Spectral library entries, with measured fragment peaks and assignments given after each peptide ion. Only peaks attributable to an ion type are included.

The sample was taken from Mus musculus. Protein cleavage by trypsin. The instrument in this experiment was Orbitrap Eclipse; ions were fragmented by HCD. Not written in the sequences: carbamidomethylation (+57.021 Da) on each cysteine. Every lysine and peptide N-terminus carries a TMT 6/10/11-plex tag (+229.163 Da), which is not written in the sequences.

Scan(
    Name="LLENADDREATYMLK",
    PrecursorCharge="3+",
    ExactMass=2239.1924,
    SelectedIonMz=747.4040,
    ms2=[
    (136.076, 10.7, "immonium Y"),
    (230.170, 100.0, "whole tag"),
    (315.259, 12.4, "a1+"),
    (343.254, 13.7, "b1+"),
    (376.275, 44.1, "y1+"),
    (456.337, 5.6, "b2+"),
    (489.359, 12.5, "y2+"),
    (585.380, 4.9, "b3+"),
    (620.399, 4.6, "y3+"),
    (620.849, 4.1, "y8++"),
    (678.361, 5.4, "y9++"),
    (678.863, 6.7, "y9++ isotope"),
    (699.423, 3.5, "b4+"),
    (783.462, 2.9, "y4+"),
    (885.486, 7.9, "b6+"),
    (1000.511, 4.1, "b7+")
]
)
ID confidence: firm, 99%

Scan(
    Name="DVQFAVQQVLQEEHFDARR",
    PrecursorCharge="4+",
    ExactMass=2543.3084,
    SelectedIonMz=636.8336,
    ms2=[
    (110.071, 8.8, "immonium H"),
    (120.081, 44.3, "immonium F"),
    (175.119, 24.4, "y1+"),
    (200.139, 5.5, "int(VQ-CO)"),
    (228.134, 9.2, "int(VQ)"),
    (230.170, 8.5, "whole tag"),
    (242.150, 4.2, "int(LQ)"),
    (257.124, 6.8, "int(QQ)"),
    (345.197, 19.3, "b1+"),
    (356.193, 5.6, "int(VQQ)"),
    (385.231, 8.2, "y3-NH3+"),
    (401.209, 6.0, "y6++"),
    (402.257, 14.5, "y3+"),
    (416.271, 8.9, "a2+"),
    (444.266, 28.2, "b2+"),
    (465.731, 4.2, "y7++"),
    (500.258, 3.0, "y4-NH3+"),
    (544.329, 8.8, "a3+"),
    (572.324, 100.0, "b3+"),
    (585.770, 4.0, "y9-NH3++"),
    (594.281, 5.0, "y9++"),
    (647.326, 4.6, "y5-NH3+"),
    (650.823, 13.5, "y10++"),
    (691.398, 13.8, "a4+"),
    (700.357, 10.4, "y11++"),
    (719.392, 56.3, "b4+"),
    (755.381, 3.1, "y12-H2O++"),
    (755.875, 7.4, "y12-NH3++"),
    (762.434, 6.9, "a5+"),
    (764.386, 10.0, "y12++"),
    (784.385, 4.4, "y6-NH3+"),
    (790.429, 50.6, "b5+"),
    (801.411, 3.2, "y6+"),
    (819.410, 3.3, "y13-H2O++"),
    (819.905, 11.9, "y13-NH3++"),
    (828.416, 7.5, "y13++"),
    (828.917, 9.5, "y13++ isotope"),
    (877.949, 6.5, "y14++"),
    (878.451, 7.9, "y14++ isotope"),
    (889.497, 10.8, "b6+"),
    (1042.471, 4.7, "y8-NH3+"),
    (1170.531, 2.9, "y9-NH3+"),
    (1283.614, 4.0, "y10-NH3+")
]
)
ID confidence: firm, 99%

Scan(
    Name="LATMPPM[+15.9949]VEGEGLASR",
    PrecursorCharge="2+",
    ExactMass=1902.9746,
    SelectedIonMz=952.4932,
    ms2=[
    (158.092, 5.4, "y1-NH3+"),
    (175.119, 17.0, "y1+"),
    (187.071, 3.1, "int(EG)"),
    (195.112, 3.1, "int(PP)"),
    (230.170, 100.0, "whole tag"),
    (244.093, 3.1, "int(GEG)"),
    (245.124, 5.8, "y2-NH3+"),
    (315.259, 26.3, "a1+"),
    (316.161, 3.1, "y3-NH3+"),
    (333.188, 2.5, "y3+"),
    (343.254, 31.6, "b1+"),
    (386.296, 6.8, "a2+"),
    (414.291, 36.1, "b2+"),
    (487.344, 9.0, "a3+"),
    (497.328, 9.5, "b3-H2O+"),
    (503.293, 16.1, "y5+"),
    (515.339, 41.3, "b3+"),
    (618.384, 6.4, "a4+"),
    (628.368, 4.0, "b4-H2O+"),
    (646.379, 20.6, "b4+"),
    (689.357, 16.5, "y7+"),
    (818.400, 4.4, "y8+"),
    (917.468, 4.9, "y9+"),
    (920.494, 3.8, "p-CH4SO++"),
    (1000.502, 5.2, "y10-CH4SO+"),
    (1097.557, 10.3, "y11-CH4SO+"),
    (1194.610, 24.8, "y12-CH4SO+"),
    (1325.650, 4.5, "y13-CH4SO+"),
    (1426.695, 3.9, "y14-CH4SO+"),
    (1497.733, 7.6, "y15-CH4SO+")
]
)
ID confidence: firm, 99%

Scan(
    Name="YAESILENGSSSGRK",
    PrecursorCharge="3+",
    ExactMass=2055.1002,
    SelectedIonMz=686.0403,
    ms2=[
    (136.076, 8.6, "immonium Y"),
    (201.087, 4.3, "int(AE)"),
    (230.170, 100.0, "whole tag"),
    (270.109, 3.6, "int(AES-H2O)"),
    (288.119, 3.7, "int(AES)"),
    (365.238, 8.1, "a1+"),
    (376.276, 23.7, "y1+"),
    (393.233, 12.8, "b1+"),
    (464.271, 7.7, "b2+"),
    (511.283, 4.7, "y8++"),
    (565.318, 3.8, "a3+"),
    (572.371, 5.4, "y3-NH3+"),
    (593.313, 16.4, "b3+"),
    (652.350, 4.6, "a4+"),
    (659.403, 4.4, "y4-NH3+"),
    (662.334, 7.3, "b4-H2O+"),
    (680.345, 28.5, "b4+"),
    (732.404, 3.4, "y12++"),
    (746.435, 4.1, "y5-NH3+"),
    (765.434, 5.3, "a5+"),
    (775.418, 4.8, "b5-H2O+"),
    (793.428, 14.2, "b5+"),
    (890.488, 3.3, "y7-NH3+"),
    (906.512, 6.0, "b6+"),
    (907.514, 6.6, "y7+"),
    (1004.531, 4.1, "y8-NH3+"),
    (1021.556, 7.3, "y8+"),
    (1035.553, 3.2, "b7+"),
    (1133.575, 3.9, "y9-NH3+"),
    (1150.599, 8.1, "y9+"),
    (1263.682, 8.5, "y10+")
]
)
ID confidence: firm, 99%